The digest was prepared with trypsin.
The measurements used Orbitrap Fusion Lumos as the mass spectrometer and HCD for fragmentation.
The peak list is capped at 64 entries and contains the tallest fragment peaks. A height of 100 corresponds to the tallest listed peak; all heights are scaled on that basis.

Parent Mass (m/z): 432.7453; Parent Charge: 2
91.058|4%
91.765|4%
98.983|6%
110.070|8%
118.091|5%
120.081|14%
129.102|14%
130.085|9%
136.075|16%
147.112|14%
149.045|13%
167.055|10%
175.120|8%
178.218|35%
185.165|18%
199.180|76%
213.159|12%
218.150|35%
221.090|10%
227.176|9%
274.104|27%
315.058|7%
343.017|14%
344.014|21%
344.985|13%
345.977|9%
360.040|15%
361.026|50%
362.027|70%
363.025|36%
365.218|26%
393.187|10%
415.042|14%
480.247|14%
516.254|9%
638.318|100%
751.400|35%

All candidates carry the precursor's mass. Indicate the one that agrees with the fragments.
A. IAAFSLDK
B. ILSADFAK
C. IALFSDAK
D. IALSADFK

ILSADFAK (B).

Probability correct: 99%
Peak annotations:
120.081  imm(F)
129.102  y1-H2O
130.085  y1-NH3
147.112  y1
199.180  a2
218.150  y2
227.176  b2
274.104  internal SAD
365.218  y3
480.247  y4
638.318  y6
751.400  y7